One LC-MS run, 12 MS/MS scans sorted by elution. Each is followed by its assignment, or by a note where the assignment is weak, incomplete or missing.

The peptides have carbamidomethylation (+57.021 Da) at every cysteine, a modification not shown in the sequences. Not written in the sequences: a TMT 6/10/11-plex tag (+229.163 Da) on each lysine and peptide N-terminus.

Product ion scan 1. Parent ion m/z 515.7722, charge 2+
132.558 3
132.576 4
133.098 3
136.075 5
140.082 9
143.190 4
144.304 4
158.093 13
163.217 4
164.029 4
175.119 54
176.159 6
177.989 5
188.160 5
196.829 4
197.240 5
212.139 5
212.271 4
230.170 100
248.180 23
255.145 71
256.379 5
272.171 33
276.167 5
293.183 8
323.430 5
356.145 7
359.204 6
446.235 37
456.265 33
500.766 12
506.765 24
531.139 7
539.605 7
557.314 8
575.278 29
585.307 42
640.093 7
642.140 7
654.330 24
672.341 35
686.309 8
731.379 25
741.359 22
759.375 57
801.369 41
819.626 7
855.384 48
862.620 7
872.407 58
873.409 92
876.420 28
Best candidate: PEESSPR (98%)
Peak assignments: 175.119 -> y1+ | 272.171 -> y2+ | 359.204 -> y3+ | 446.235 -> y4+ | 575.278 -> y5+ | 456.265 -> b2+ | 585.307 -> b3+ | 672.341 -> b4+ | 759.375 -> b5+ | 158.093 -> y1-NH3+ | 255.145 -> y2-NH3+ | 686.309 -> y6-H2O+ | 654.330 -> b4-H2O+ | 741.359 -> b5-H2O+ | 557.314 -> a3+ | 731.379 -> a5+ | 506.765 -> prec-H2O++ | 230.170 -> cleaved tag

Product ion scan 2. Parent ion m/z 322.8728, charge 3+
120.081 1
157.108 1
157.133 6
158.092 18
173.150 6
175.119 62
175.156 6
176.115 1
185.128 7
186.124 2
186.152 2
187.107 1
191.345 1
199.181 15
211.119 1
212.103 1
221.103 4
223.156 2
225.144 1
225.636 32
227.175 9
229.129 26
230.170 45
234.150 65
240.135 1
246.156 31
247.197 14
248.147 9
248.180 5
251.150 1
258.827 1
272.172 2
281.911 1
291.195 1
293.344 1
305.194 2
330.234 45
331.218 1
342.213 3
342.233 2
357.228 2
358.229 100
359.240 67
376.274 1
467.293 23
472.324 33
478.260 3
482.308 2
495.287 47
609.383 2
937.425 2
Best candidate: GAHLALR (70%); or GAHLLAR (10%)
These differ by one swap of neighbours.
Peak assignments (best match): 175.119 -> y1+ | 359.240 -> y3+ | 472.324 -> y4+ | 609.383 -> y5+ | 305.194 -> y5++ | 358.229 -> b2+ | 495.287 -> b3+ | 248.147 -> b3++ | 157.108 -> y1-H2O+ | 158.092 -> y1-NH3+ | 342.213 -> y3-NH3+ | 330.234 -> a2+ | 467.293 -> a3+ | 157.133 -> LA-CO internal | 185.128 -> LA internal | 223.156 -> HL-CO internal | 251.150 -> HL internal | 230.170 -> cleaved tag

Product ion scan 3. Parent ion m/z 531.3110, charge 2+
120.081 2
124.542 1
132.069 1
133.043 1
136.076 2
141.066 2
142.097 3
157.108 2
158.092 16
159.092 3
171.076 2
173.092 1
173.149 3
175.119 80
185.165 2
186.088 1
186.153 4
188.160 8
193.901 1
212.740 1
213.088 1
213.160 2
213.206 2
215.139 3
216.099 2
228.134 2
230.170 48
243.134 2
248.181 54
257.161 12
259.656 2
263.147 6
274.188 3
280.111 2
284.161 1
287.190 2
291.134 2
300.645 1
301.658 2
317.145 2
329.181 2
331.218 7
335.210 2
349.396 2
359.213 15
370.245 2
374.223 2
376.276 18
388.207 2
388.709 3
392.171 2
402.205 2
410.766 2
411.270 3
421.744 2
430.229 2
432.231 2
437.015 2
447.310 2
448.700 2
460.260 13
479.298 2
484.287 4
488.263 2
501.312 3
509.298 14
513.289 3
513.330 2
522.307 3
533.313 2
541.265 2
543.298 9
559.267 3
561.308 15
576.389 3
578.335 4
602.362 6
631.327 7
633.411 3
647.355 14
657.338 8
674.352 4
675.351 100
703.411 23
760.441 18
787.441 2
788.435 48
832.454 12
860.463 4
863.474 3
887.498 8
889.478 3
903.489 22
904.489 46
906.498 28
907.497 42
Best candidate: ETTNLVR (99%)
Peak assignments: 175.119 -> y1+ | 274.188 -> y2+ | 501.312 -> y4+ | 602.362 -> y5+ | 703.411 -> y6+ | 359.213 -> b1+ | 460.260 -> b2+ | 561.308 -> b3+ | 675.351 -> b4+ | 788.435 -> b5+ | 887.498 -> b6+ | 157.108 -> y1-H2O+ | 158.092 -> y1-NH3+ | 257.161 -> y2-NH3+ | 370.245 -> y3-NH3+ | 484.287 -> y4-NH3+ | 543.298 -> b3-H2O+ | 657.338 -> b4-H2O+ | 331.218 -> a1+ | 533.313 -> a3+ | 647.355 -> a4+ | 760.441 -> a5+ | 522.307 -> prec-H2O++ | 185.165 -> LV-CO internal | 213.160 -> LV internal | 216.099 -> TN internal | 228.134 -> NL internal | 317.145 -> TTN internal | 329.181 -> TNL internal | 430.229 -> TTNL internal | 230.170 -> cleaved tag

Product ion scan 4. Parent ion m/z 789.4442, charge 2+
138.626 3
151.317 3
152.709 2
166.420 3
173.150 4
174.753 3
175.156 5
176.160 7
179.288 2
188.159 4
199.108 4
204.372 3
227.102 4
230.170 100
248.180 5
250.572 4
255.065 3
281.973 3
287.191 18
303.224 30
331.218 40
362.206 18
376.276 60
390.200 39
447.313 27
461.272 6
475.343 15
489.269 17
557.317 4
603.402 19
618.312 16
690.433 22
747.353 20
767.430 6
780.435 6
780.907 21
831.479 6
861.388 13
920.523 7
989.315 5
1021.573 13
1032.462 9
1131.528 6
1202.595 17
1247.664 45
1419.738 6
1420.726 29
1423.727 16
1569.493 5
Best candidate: TPETTESQVK (99%)
Peak assignments: 376.276 -> y1+ | 475.343 -> y2+ | 603.402 -> y3+ | 690.433 -> y4+ | 920.523 -> y6+ | 1021.573 -> y7+ | 1247.664 -> y9+ | 331.218 -> b1+ | 557.317 -> b3+ | 303.224 -> a1+ | 780.435 -> prec-H2O++ | 230.170 -> cleaved tag
Further peaks fit a co-eluting peptide: CVEENNGVAK (2+, m/z 789.42): 447.313 -> y2+ | 489.269 -> b2+ | 618.312 -> b3+ | 747.353 -> b4+ | 1032.462 -> b7+ | 1131.528 -> b8+

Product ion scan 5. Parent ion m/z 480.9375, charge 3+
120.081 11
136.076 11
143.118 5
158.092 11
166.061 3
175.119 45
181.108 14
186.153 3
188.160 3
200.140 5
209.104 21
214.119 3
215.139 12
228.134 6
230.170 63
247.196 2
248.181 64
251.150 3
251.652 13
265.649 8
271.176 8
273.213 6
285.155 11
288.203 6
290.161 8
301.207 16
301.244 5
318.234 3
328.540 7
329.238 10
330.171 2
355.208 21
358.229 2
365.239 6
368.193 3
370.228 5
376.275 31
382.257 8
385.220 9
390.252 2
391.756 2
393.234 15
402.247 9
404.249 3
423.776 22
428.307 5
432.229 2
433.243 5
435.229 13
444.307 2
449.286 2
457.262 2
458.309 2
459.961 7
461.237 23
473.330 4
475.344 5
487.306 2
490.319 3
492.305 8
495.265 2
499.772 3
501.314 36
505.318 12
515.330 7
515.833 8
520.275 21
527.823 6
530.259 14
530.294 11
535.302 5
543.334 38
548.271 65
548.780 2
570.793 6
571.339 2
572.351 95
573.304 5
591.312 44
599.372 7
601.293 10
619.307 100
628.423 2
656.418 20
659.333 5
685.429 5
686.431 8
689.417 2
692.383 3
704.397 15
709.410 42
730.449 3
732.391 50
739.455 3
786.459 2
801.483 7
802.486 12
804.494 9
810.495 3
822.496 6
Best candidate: ACSAIHAVNLR (99%)
Peak assignments: 175.119 -> y1+ | 288.203 -> y2+ | 402.247 -> y3+ | 501.314 -> y4+ | 572.351 -> y5+ | 709.410 -> y6+ | 355.208 -> y6++ | 822.496 -> y7+ | 301.207 -> b1+ | 461.237 -> b2+ | 548.271 -> b3+ | 619.307 -> b4+ | 732.391 -> b5+ | 435.229 -> b6++ | 158.092 -> y1-NH3+ | 271.176 -> y2-NH3+ | 385.220 -> y3-NH3+ | 692.383 -> y6-NH3+ | 530.259 -> b3-H2O+ | 601.293 -> b4-H2O+ | 273.213 -> a1+ | 433.243 -> a2+ | 591.312 -> a4+ | 704.397 -> a5+ | 181.108 -> HA-CO internal | 200.140 -> NL-CO internal | 209.104 -> HA internal | 214.119 -> VN internal | 228.134 -> NL internal | 251.150 -> IH internal | 285.155 -> AVN internal | 230.170 -> cleaved tag

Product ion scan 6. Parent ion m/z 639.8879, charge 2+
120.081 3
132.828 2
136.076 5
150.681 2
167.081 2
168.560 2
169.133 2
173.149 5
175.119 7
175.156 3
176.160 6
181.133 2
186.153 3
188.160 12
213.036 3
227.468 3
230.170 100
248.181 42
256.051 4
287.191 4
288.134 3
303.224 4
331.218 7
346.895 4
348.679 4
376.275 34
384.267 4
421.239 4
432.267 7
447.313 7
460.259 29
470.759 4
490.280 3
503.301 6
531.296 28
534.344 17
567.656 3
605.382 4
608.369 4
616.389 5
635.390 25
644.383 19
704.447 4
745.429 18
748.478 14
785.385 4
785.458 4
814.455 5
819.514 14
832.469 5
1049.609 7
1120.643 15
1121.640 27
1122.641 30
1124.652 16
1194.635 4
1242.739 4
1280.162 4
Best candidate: TEALTSAK (99%)
Peak assignments: 376.275 -> y1+ | 447.313 -> y2+ | 534.344 -> y3+ | 635.390 -> y4+ | 748.478 -> y5+ | 819.514 -> y6+ | 331.218 -> b1+ | 460.259 -> b2+ | 531.296 -> b3+ | 644.383 -> b4+ | 745.429 -> b5+ | 832.469 -> b6+ | 814.455 -> b6-H2O+ | 303.224 -> a1+ | 432.267 -> a2+ | 503.301 -> a3+ | 616.389 -> a4+ | 230.170 -> cleaved tag

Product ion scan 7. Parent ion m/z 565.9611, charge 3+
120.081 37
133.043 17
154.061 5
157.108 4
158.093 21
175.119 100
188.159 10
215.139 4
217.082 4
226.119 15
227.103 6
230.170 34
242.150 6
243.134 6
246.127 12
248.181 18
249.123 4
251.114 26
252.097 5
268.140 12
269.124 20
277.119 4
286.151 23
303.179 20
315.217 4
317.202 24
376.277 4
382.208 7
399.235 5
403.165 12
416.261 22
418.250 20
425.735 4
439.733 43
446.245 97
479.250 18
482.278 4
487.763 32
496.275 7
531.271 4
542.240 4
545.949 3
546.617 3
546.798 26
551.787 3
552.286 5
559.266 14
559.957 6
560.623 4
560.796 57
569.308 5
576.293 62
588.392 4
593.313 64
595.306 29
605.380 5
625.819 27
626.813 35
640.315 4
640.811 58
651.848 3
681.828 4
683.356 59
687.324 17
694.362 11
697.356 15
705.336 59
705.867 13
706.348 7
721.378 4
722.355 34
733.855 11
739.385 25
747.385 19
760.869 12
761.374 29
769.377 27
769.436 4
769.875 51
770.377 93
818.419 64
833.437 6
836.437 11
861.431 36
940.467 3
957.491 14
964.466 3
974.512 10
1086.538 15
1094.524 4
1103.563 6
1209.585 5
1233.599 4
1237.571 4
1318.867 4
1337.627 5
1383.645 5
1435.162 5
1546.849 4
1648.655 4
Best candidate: SEFERLECLQR (99%)
Peak assignments: 175.119 -> y1+ | 303.179 -> y2+ | 416.261 -> y3+ | 576.293 -> y4+ | 705.336 -> y5+ | 818.419 -> y6+ | 974.512 -> y7+ | 487.763 -> y7++ | 1103.563 -> y8+ | 552.286 -> y8++ | 625.819 -> y9++ | 317.202 -> b1+ | 446.245 -> b2+ | 593.313 -> b3+ | 722.355 -> b4+ | 439.733 -> b5++ | 496.275 -> b6++ | 560.796 -> b7++ | 640.811 -> b8++ | 697.356 -> b9++ | 157.108 -> y1-H2O+ | 158.093 -> y1-NH3+ | 286.151 -> y2-NH3+ | 399.235 -> y3-NH3+ | 559.266 -> y4-NH3+ | 687.324 -> y5-H2O+ | 957.491 -> y7-NH3+ | 479.250 -> y7-NH3++ | 1086.538 -> y8-NH3+ | 1233.599 -> y9-NH3+ | 681.828 -> y10-NH3++ | 861.431 -> b5-NH3+ | 551.787 -> b7-H2O++ | 418.250 -> a2+ | 694.362 -> a4+ | 559.957 -> prec-H2O+++ | 215.139 -> LE-CO internal | 242.150 -> LQ internal | 243.134 -> LE internal | 249.123 -> EF-CO internal | 277.119 -> EF internal | 403.165 -> LEC internal | 120.081 -> immonium F | 133.043 -> immonium C(cam) | 230.170 -> cleaved tag

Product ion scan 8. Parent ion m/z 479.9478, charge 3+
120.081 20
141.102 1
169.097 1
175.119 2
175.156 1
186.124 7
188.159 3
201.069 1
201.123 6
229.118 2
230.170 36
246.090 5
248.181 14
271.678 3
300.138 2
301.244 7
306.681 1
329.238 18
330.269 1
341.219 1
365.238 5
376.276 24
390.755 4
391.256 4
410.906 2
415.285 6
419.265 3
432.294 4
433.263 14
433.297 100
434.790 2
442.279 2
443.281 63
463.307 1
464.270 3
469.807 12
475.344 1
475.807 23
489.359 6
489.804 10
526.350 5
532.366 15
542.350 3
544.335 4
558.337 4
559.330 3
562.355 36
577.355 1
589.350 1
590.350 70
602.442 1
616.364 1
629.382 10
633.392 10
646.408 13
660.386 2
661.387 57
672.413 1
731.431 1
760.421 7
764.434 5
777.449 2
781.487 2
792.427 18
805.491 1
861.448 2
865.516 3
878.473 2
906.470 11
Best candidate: VNFAMNVGK (99%)
Peak assignments: 376.276 -> y1+ | 433.297 -> y2+ | 532.366 -> y3+ | 646.408 -> y4+ | 777.449 -> y5+ | 329.238 -> b1+ | 443.281 -> b2+ | 590.350 -> b3+ | 661.387 -> b4+ | 792.427 -> b5+ | 906.470 -> b6+ | 629.382 -> y4-NH3+ | 760.421 -> y5-NH3+ | 301.244 -> a1+ | 415.285 -> a2+ | 562.355 -> a3+ | 633.392 -> a4+ | 764.434 -> a5+ | 878.473 -> a6+ | 246.090 -> MN internal | 120.081 -> immonium F | 230.170 -> cleaved tag

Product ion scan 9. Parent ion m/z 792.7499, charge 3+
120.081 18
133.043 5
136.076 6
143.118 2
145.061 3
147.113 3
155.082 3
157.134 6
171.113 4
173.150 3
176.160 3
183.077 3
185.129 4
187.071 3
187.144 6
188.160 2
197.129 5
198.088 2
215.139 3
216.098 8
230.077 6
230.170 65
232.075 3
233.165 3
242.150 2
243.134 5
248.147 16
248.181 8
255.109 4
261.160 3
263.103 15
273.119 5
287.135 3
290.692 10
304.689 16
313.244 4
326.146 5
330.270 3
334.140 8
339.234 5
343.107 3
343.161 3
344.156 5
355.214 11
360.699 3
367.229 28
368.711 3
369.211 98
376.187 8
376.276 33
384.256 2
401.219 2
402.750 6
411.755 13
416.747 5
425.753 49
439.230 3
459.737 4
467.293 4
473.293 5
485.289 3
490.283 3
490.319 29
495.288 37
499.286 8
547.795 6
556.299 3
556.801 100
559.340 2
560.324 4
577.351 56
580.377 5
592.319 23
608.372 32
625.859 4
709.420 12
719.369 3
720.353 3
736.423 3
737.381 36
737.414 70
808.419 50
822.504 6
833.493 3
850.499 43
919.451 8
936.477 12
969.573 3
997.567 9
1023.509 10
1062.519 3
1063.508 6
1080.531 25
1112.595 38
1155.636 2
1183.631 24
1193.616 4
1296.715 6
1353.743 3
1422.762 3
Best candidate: HQLEIFDALGSQACSNK (99%)
Peak assignments: 376.276 -> y1+ | 490.319 -> y2+ | 577.351 -> y3+ | 737.381 -> y4+ | 808.419 -> y5+ | 936.477 -> y6+ | 1023.509 -> y7+ | 1080.531 -> y8+ | 1193.616 -> y9+ | 367.229 -> b1+ | 495.288 -> b2+ | 248.147 -> b2++ | 608.372 -> b3+ | 304.689 -> b3++ | 737.414 -> b4+ | 369.211 -> b4++ | 850.499 -> b5+ | 425.753 -> b5++ | 997.567 -> b6+ | 499.286 -> b6++ | 1112.595 -> b7+ | 556.801 -> b7++ | 1183.631 -> b8+ | 592.319 -> b8++ | 1296.715 -> b9+ | 1353.743 -> b10+ | 473.293 -> y2-NH3+ | 559.340 -> y3-H2O+ | 560.324 -> y3-NH3+ | 719.369 -> y4-H2O+ | 720.353 -> y4-NH3+ | 919.451 -> y6-NH3+ | 459.737 -> y6-H2O++ | 1062.519 -> y8-H2O+ | 1063.508 -> y8-NH3+ | 360.699 -> b4-NH3++ | 416.747 -> b5-H2O++ | 490.283 -> b6-H2O++ | 547.795 -> b7-H2O++ | 1422.762 -> b11-H2O+ | 339.234 -> a1+ | 467.293 -> a2+ | 580.377 -> a3+ | 709.420 -> a4+ | 822.504 -> a5+ | 969.573 -> a6+ | 1155.636 -> a8+ | 143.118 -> LG-CO internal | 145.061 -> GS internal | 157.134 -> AL-CO internal | 171.113 -> LG internal | 185.129 -> AL internal | 187.071 -> DA internal | 198.088 -> SQ-H2O internal | 215.139 -> LE-CO internal | 216.098 -> SQ internal | 232.075 -> AC internal | 233.165 -> IF-CO internal | 242.150 -> QL internal | 243.134 -> LE internal | 255.109 -> GSQ-H2O internal | 261.160 -> IF internal | 263.103 -> FD internal | 273.119 -> GSQ internal | 287.135 -> SQA internal | 334.140 -> FDA internal | 344.156 -> GSQA internal | 376.187 -> IFD internal | 120.081 -> immonium F | 133.043 -> immonium C(cam) | 230.170 -> cleaved tag

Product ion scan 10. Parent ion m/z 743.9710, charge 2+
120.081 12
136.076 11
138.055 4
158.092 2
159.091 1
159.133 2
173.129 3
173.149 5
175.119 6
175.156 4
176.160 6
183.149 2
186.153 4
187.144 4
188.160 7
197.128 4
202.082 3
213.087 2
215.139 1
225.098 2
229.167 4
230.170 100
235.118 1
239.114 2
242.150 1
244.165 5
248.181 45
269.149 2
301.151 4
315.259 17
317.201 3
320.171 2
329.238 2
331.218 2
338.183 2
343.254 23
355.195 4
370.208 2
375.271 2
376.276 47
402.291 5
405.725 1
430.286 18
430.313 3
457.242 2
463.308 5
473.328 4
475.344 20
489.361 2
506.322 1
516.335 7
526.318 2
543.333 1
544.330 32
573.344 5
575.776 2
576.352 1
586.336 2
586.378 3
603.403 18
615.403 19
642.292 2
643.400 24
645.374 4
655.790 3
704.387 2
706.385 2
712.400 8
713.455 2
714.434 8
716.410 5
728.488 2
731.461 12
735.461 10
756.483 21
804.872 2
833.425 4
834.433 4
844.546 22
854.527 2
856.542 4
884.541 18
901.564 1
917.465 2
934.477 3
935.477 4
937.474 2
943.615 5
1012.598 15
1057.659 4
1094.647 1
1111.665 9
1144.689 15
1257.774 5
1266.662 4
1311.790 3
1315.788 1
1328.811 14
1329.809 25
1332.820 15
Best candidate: LSNVLQQVK (99%)
Peak assignments: 376.276 -> y1+ | 475.344 -> y2+ | 603.403 -> y3+ | 731.461 -> y4+ | 844.546 -> y5+ | 943.615 -> y6+ | 1057.659 -> y7+ | 1144.689 -> y8+ | 343.254 -> b1+ | 430.286 -> b2+ | 544.330 -> b3+ | 643.400 -> b4+ | 756.483 -> b5+ | 884.541 -> b6+ | 1012.598 -> b7+ | 1111.665 -> b8+ | 586.378 -> y3-NH3+ | 713.455 -> y4-H2O+ | 714.434 -> y4-NH3+ | 526.318 -> b3-H2O+ | 1094.647 -> b8-NH3+ | 315.259 -> a1+ | 402.291 -> a2+ | 516.335 -> a3+ | 615.403 -> a4+ | 728.488 -> a5+ | 856.542 -> a6+ | 735.461 -> prec-NH3++ | 202.082 -> SN internal | 242.150 -> LQ internal | 301.151 -> SNV internal | 370.208 -> LQQ internal | 230.170 -> cleaved tag

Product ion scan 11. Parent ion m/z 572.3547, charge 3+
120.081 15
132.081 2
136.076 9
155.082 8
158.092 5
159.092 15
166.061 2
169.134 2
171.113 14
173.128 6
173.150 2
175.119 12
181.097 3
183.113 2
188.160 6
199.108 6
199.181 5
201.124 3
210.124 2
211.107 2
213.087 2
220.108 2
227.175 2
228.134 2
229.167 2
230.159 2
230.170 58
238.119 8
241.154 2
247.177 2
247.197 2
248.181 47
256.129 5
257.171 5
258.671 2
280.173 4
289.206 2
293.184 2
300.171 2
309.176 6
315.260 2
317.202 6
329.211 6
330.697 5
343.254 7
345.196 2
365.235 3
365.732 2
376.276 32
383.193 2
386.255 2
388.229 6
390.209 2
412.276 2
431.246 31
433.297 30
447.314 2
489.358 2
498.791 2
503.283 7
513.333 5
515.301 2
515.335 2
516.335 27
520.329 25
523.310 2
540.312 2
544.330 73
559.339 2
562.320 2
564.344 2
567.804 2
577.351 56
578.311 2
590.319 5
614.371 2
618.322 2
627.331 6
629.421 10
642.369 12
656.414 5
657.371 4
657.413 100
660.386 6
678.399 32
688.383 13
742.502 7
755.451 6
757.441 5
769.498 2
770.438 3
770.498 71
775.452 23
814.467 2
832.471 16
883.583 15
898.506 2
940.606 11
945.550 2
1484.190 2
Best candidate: SNILLLGPTGSGK (99%)
Peak assignments: 376.276 -> y1+ | 433.297 -> y2+ | 520.329 -> y3+ | 577.351 -> y4+ | 678.399 -> y5+ | 775.452 -> y6+ | 388.229 -> y6++ | 832.471 -> y7+ | 945.550 -> y8+ | 317.202 -> b1+ | 431.246 -> b2+ | 544.330 -> b3+ | 657.413 -> b4+ | 770.498 -> b5+ | 883.583 -> b6+ | 940.606 -> b7+ | 559.339 -> y4-H2O+ | 280.173 -> y4-H2O++ | 660.386 -> y5-H2O+ | 330.697 -> y5-H2O++ | 757.441 -> y6-H2O+ | 814.467 -> y7-H2O+ | 289.206 -> a1+ | 516.335 -> a3+ | 629.421 -> a4+ | 742.502 -> a5+ | 155.082 -> GP internal | 171.113 -> LG internal | 181.097 -> PT-H2O internal | 199.108 -> PT internal | 199.181 -> IL-CO internal | 227.175 -> IL internal | 228.134 -> NI internal | 238.119 -> GPT-H2O internal | 256.129 -> GPT internal | 230.170 -> cleaved tag

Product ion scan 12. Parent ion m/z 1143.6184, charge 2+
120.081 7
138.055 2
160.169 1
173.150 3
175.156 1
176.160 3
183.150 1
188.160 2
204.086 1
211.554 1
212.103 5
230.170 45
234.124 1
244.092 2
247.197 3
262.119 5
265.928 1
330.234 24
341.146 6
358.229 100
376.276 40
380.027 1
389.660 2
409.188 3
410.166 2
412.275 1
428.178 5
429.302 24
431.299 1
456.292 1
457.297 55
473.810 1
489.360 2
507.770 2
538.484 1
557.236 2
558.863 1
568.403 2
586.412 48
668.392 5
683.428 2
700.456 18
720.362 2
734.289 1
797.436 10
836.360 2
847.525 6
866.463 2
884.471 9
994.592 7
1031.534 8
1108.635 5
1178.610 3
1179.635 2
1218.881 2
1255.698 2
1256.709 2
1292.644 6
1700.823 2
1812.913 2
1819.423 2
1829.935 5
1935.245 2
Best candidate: QVPNESFFNFFNPLK (99%)
Peak assignments: 376.276 -> y1+ | 489.360 -> y2+ | 586.412 -> y3+ | 700.456 -> y4+ | 847.525 -> y5+ | 994.592 -> y6+ | 1108.635 -> y7+ | 1255.698 -> y8+ | 1829.935 -> y13+ | 358.229 -> b1+ | 457.297 -> b2+ | 668.392 -> b4+ | 797.436 -> b5+ | 884.471 -> b6+ | 1031.534 -> b7+ | 1178.610 -> b8+ | 1292.644 -> b9+ | 1700.823 -> b12+ | 568.403 -> y3-H2O+ | 683.428 -> y4-NH3+ | 1812.913 -> y13-NH3+ | 866.463 -> b6-H2O+ | 330.234 -> a1+ | 429.302 -> a2+ | 212.103 -> PN internal | 234.124 -> FN-CO internal | 244.092 -> NE internal | 262.119 -> FN internal | 341.146 -> PNE internal | 409.188 -> FFN internal | 428.178 -> PNES internal | 120.081 -> immonium F | 230.170 -> cleaved tag | 1256.709 -> y8+ isotope

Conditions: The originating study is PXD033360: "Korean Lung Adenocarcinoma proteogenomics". Sample source (organism): Homo sapiens. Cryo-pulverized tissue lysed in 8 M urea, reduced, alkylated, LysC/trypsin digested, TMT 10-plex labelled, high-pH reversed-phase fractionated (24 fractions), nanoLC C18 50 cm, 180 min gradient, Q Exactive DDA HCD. Conditions of this sample: material: lung tissue; clinical group: never-smoker lung adenocarcinoma without EGFR or ALK alteration; extract: tryptic peptides, high-pH reversed-phase fraction, global proteome; fraction: 24. Enzyme used for proteolysis: trypsin. Acquired on Q Exactive with HCD.